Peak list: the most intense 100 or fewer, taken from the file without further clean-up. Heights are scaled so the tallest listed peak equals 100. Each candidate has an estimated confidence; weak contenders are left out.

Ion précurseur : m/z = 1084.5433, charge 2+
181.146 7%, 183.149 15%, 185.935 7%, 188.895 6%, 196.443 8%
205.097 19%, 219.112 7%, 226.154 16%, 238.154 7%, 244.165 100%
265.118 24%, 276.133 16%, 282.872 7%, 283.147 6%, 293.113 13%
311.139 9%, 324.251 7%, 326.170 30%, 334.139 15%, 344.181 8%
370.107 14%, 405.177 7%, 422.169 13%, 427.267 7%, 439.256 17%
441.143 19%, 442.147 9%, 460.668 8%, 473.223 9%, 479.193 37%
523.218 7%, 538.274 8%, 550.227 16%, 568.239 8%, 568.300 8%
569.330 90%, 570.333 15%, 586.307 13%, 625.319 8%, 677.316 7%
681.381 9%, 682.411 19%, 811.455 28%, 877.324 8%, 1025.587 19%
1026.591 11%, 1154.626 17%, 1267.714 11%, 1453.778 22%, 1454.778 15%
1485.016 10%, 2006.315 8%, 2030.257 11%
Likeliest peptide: EYFGAFGEIETIELPIDPK, probability 99%
Elemental formula: C102H150N20O32
Mass error: -0.2 ppm
Matched intensity: 73%
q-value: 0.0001
From protein: Heterogeneous nuclear ribonucleoprotein A/B (HNRNPAB, A0A671VL58)
Location: 170-188
Taxon: Sparus aurata
Neutral mass: 2167.072 Da
Order not fixed by the main ion series: E1-Y2, F3-A5, G7-E8, T11-I12, P15-D17, P18-K19
Matched peaks: 205.097: internal FG | 219.112: internal AF | 226.154: y2-H2O | 244.165: y2 | 265.118: a2 | 276.133: internal FGA | 293.113: b2 | 311.139: internal YF | 326.170: internal PID | 334.139: internal FGE | 344.181: internal IET | 405.177: internal AFGE | 422.169: b3-H2O | 439.256: internal LPID | 473.223: internal EIET | 479.193: b4-H2O | 550.227: b5-H2O | 568.239: b5 | 569.330: y5 | 570.333: y5 M+1 | 682.411: y6 | 811.455: y7 | 1025.587: y9 | 1026.591: y9 M+1 | 1154.626: y10 | 1267.714: y11 | 1453.778: y13 | 1454.778: y13 M+1

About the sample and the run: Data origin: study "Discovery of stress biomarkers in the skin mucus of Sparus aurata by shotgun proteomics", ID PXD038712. The sample is from Sparus aurata. Sample conditions: material: skin mucus; treatment: hypoxia. Digestion of the proteins employed trypsin. The mass spectrometer was Q Exactive.